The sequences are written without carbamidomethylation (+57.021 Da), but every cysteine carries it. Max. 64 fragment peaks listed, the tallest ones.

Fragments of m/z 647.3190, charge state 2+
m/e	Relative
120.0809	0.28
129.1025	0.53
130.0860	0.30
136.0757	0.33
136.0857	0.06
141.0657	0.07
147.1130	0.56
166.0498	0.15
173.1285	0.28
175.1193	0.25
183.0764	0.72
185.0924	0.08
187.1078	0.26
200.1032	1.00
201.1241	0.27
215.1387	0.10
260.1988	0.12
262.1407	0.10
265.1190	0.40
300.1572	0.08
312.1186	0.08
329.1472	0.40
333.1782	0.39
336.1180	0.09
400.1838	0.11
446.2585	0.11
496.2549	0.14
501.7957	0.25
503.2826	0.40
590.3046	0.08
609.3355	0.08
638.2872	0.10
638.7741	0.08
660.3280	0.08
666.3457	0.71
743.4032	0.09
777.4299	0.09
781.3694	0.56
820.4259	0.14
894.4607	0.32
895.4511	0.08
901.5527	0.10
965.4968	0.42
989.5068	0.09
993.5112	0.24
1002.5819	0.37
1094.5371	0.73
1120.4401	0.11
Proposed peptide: AQEAIDYGLADK - 0.99
Mods: none
Elemental formula: C56H88N14O21
Theoretical neutral mass: 1292.6248 Da
Error: -1.1 ppm
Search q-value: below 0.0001
Protein: ATP-dependent Clp protease proteolytic subunit (LOC101256043, A0A3Q7IFL7)
Position in protein: 337-348
Protein's organism: Solanum lycopersicum
Precursor neutral mass: 1292.623 Da
Peak assignments: 129.1025 y1-H2O | 130.0860 y1-NH3 | 136.0757 imm Y | 147.1130 y1 | 183.0764 b2-NH3 | 200.1032 b2 | 262.1407 y2 | 300.1572 int. AID | 312.1186 b3-NH3 | 329.1472 b3 | 333.1782 y3 | 336.1180 int. DYG | 400.1838 b4 | 446.2585 y4 | 503.2826 y5 | 666.3457 y6 | 781.3694 y7 | 894.4607 y8 | 965.4968 y9 | 1094.5371 y10

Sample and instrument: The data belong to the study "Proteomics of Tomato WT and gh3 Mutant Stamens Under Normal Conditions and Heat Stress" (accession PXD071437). organism=Solanum lycopersicum. Recorded for this sample: strain: Micro-Tom; material: stamens from 10 mm floral buds. Proteins were cut into peptides with trypsin. The instrument in this experiment was Q Exactive.